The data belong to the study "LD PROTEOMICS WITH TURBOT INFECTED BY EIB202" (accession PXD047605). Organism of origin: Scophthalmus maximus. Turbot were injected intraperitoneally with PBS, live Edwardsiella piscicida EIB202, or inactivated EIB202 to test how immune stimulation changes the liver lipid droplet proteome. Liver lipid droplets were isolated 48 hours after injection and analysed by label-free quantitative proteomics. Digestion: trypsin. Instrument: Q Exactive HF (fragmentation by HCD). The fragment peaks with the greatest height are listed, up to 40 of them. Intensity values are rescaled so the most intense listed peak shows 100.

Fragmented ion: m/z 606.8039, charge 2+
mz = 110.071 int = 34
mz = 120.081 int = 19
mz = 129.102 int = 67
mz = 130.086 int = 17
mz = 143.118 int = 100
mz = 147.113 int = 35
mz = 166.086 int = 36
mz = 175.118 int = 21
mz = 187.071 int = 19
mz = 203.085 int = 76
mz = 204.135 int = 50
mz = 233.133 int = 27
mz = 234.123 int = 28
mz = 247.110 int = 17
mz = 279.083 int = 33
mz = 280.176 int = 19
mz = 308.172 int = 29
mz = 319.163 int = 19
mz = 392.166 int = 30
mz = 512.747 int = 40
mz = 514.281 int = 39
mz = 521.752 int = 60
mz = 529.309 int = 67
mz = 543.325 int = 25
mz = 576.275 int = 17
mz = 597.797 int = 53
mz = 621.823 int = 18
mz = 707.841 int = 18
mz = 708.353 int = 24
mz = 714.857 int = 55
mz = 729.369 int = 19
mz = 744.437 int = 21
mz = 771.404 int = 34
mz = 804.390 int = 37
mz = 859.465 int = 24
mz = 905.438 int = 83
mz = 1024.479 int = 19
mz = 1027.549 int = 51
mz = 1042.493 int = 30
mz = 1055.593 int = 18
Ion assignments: 147.11 -> y1 +K, 204.14 -> y2 +G, 319.16 -> y3 +D, 576.28 -> y5 +AW, 804.39 -> y7 +VE, 905.44 -> y8 +T, 1042.49 -> y9 +H, 521.75 -> y9²⁺, 308.17 -> b2 +[Carbamidomethyl]-IH, 129.10 -> y1-H2O, 130.09 -> y1-NH3, 1024.48 -> y9-H2O, 512.75 -> y9-H2O²⁺, 143.12 -> a1, 280.18 -> a2, 597.80 -> p-H2O²⁺, 110.07 -> imm. H
Peptide candidates:
1) [Carbamidomethyl]-IHTVEAWDGK, 85%
Chemical formula: C54H81N15O17 | Error: -0.2 ppm | Share of listed intensity explained: 50% | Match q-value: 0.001